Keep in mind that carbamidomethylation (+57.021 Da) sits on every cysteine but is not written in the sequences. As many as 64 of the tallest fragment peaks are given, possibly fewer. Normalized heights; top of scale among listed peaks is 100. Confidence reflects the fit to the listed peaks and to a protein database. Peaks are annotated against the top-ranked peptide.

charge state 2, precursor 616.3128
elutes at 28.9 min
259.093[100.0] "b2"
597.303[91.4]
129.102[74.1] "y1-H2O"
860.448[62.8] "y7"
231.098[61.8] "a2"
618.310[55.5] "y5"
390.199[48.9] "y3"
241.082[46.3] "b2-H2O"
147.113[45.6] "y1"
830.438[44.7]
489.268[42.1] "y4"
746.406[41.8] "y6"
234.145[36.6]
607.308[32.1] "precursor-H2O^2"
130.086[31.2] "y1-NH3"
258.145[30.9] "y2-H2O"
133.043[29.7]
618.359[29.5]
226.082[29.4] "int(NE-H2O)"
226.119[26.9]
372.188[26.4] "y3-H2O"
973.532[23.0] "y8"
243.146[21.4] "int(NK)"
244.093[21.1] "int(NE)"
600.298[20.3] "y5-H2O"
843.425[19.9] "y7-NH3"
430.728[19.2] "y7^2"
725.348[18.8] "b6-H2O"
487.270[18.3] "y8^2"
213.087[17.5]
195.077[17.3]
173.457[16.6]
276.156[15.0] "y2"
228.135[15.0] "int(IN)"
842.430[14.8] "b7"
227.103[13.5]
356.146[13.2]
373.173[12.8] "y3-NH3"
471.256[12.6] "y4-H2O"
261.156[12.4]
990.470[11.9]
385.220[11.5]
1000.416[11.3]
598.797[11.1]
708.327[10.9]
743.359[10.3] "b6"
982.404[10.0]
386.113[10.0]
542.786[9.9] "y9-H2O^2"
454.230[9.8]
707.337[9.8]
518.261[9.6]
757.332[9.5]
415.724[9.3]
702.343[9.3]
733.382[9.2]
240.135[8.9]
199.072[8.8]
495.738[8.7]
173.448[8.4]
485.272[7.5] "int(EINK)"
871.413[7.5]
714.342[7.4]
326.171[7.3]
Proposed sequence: EEINKEVNEK, secure, 99%
Modified residues: none
Mass error: +1.5 ppm
Share of listed intensity explained: 64%
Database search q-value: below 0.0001
Measured neutral mass: 1230.611 Da
Order taken from the database: none

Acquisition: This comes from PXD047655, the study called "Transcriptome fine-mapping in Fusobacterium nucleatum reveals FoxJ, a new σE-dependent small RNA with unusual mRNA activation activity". This sample is of Fusobacterium nucleatum subsp. nucleatum ATCC 23726 origin. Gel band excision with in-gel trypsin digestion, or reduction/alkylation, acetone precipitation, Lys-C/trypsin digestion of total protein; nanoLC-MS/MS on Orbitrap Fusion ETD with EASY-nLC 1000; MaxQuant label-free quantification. Digestion enzyme: trypsin. Peptides were fragmented with HCD and the spectra were recorded on Orbitrap Fusion.